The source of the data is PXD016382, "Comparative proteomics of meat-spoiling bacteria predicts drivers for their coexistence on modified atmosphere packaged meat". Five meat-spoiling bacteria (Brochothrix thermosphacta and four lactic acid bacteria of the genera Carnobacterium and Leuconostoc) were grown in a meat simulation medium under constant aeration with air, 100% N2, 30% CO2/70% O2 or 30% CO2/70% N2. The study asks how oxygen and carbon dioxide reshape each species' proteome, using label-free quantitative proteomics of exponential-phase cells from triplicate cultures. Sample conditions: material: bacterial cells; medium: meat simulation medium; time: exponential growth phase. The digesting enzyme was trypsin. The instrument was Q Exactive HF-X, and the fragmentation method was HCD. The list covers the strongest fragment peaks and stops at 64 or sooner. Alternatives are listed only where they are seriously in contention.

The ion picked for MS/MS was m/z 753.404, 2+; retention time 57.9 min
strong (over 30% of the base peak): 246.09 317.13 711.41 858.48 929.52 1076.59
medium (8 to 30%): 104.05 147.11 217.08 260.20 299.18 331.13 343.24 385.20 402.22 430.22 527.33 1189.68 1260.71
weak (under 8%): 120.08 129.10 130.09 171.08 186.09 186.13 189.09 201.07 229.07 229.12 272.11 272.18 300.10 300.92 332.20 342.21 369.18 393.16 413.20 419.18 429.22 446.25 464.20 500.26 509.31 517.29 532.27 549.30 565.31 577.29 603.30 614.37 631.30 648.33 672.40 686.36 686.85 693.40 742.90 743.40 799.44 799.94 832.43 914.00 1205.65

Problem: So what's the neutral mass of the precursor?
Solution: 1504.793 Da [(m/z − 1.00728) × 2].

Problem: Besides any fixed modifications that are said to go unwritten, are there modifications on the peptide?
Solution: None to report.

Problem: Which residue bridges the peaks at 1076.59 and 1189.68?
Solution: Here the gap is 113.09, a match for leucine or isoleucine (L/I) with its residue mass of 113.08.

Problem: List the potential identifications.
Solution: MNALFAFPSPSPVK, probability 0.99

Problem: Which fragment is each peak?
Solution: y1 147.11, y3 343.24, y5 527.33, y7 711.41, y8 858.48, y9 929.52, y10 1076.59, y11 1189.68, y12 1260.71, b2 246.09, b3 317.13, b4 430.22, b5 577.29, b6 648.33, y1-H2O 129.10, y1-NH3 130.09, y5-H2O 509.31, y7-H2O 693.40, b2-NH3 229.07, b3-NH3 300.10, b6-NH3 631.30, a4 402.22, a5 549.30, int NA 186.09, int NAL 299.18, int ALF 332.20, int PSPS 369.18, int FPSP 429.22, int NALF 446.25, int PSPSPV 565.31, imm. M 104.05, imm. F 120.08

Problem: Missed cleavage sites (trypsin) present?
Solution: Zero missed sites.

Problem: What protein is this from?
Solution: 4-hydroxy-tetrahydrodipicolinate synthase (dapA, A0AB35FX98, Leuconostoc gelidum), residues 243 to 256 (other genes whose proteins hold it: 1).

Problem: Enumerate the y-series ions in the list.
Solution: y1, y3, y5, y7, y8, y9, y10, y11 and y12.

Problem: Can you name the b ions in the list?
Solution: b2, b3, b4, b5 and b6.